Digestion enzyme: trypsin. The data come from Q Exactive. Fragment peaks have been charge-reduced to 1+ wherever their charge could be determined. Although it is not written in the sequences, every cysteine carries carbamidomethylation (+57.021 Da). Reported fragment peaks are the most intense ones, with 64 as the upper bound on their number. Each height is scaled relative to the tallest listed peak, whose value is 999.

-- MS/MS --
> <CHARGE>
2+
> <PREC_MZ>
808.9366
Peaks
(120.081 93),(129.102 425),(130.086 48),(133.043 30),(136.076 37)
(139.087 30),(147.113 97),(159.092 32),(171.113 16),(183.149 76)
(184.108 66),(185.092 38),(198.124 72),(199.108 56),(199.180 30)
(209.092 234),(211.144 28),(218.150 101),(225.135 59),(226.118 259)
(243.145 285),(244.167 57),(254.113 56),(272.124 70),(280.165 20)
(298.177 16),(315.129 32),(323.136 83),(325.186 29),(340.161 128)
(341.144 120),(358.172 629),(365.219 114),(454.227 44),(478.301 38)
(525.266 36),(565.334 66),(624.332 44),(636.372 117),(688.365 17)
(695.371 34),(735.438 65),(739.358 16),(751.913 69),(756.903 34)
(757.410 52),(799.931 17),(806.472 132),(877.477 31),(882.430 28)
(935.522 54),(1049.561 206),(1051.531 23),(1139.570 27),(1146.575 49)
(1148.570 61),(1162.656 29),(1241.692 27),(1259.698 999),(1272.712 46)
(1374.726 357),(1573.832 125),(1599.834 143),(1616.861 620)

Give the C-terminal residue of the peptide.
K (lysine).

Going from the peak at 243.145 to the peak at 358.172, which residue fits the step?
The two peaks differ by 115.027; this matches aspartate (D), residue mass 115.027.

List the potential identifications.
NKDPINEAVASLFAK
How sure: firm, 99%

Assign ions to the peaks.
1259.698 y12
358.172 b3
1616.861 prec
129.102 y1-H2O
1374.726 y13
243.145 b2
226.118 b2-NH3
1049.561 y10
806.472 y8
340.161 b3-H2O
341.144 b3-NH3
636.372 y6
365.219 y3
218.150 y2
147.113 y1
120.081 imm. F
183.149 int. PI-CO
751.913 y14++
565.334 y5
735.438 y7
225.135 b2-H2O
935.522 y9
130.086 y1-NH3
454.227 int. PINE
624.332 int. PINEAV
478.301 y4
525.266 int. PINEA
315.129 int. NEA
325.186 int. PIN
1162.656 y11
882.430 b8
211.144 int. PI
1139.570 b11
1241.692 y12-H2O
799.931 prec-H2O++
171.113 int. AV

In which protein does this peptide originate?
Myosin motor domain-containing protein (NEMVEDRAFT_v1g4553, A7RUF9), residues 73 to 87.

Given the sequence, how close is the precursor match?
m/z (calc) = 808.9358; error = +1.0 ppm.

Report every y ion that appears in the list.
y1, y2, y3, y4, y5, y6, y7, y8, y9, y10, y11, y12, y13 and y14.